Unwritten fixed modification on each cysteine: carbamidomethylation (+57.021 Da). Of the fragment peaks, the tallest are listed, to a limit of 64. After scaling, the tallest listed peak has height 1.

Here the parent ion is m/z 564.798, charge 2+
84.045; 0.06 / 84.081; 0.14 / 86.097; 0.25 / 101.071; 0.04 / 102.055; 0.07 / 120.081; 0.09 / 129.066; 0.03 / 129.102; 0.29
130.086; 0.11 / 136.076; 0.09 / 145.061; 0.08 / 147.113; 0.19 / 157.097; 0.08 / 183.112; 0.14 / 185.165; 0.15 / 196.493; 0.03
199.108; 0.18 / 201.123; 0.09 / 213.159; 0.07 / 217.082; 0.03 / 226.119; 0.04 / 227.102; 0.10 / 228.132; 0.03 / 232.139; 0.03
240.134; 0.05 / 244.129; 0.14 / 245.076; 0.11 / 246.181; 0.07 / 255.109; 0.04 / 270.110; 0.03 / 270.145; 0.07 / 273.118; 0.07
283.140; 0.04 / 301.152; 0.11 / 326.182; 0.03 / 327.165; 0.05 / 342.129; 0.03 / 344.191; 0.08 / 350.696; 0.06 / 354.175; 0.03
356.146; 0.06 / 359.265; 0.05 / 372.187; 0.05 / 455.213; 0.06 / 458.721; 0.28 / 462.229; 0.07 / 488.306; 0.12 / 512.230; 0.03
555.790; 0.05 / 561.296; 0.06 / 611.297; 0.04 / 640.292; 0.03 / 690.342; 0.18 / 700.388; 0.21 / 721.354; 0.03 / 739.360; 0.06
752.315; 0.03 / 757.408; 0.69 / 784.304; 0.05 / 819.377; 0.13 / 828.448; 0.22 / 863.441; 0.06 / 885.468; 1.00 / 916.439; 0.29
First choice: SGVGAGPN[+0.9840]ELVK
Reliability: almost certain
Modifications: deamidation on N8
Formula: C48H81N13O18
Monoisotopic mass: 1127.5823 Da
Protein: Glucan 1,3-beta-glucosidase (SMACR_08936, A0A8S8ZNZ9)
Protein positions: 148-159
Organism: Sordaria macrospora
Residues the ladder does not order: S1-G2, P7-N8
Identified fragments: 147.113 is y1 | 246.181 is y2 | 359.265 is y3 | 488.306 is y4 | 700.388 is y6 | 350.696 is y6²⁺ | 757.408 is y7 | 828.448 is y8 | 885.468 is y9 | 145.061 is b2 | 244.129 is b3 | 301.152 is b4 | 372.187 is b5 | 129.102 is y1-H2O | 130.086 is y1-NH3 | 226.119 is b3-H2O | 283.140 is b4-H2O | 354.175 is b5-H2O | 752.315 is b9-H2O | 344.191 is a5 | 555.790 is parent-H2O²⁺ | 101.071 is internal-GA-CO | 129.066 is internal-GA | 157.097 is internal-GV | 185.165 is internal-LV-CO | 213.159 is internal-LV | 217.082 is internal-N[+0.9840]E-CO | 228.132 is internal-VGA | 245.076 is internal-N[+0.9840]E | 270.110 is internal-GPN[+0.9840] | 342.129 is internal-PN[+0.9840]E | 455.213 is internal-PN[+0.9840]EL | 84.045 is imm(E-H2O) | 84.081 is imm(K-NH3) | 86.097 is imm(L/I) | 102.055 is imm(E)

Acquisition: Sample: Sordaria macrospora. Experimental condition: strain: R19027 (wild type); genotype: wild type; genome: PRJNA391581; material: mycelium; time: 7 days; medium: BMM liquid medium; method: trypsin digestion, pH 8. Digestion: trypsin.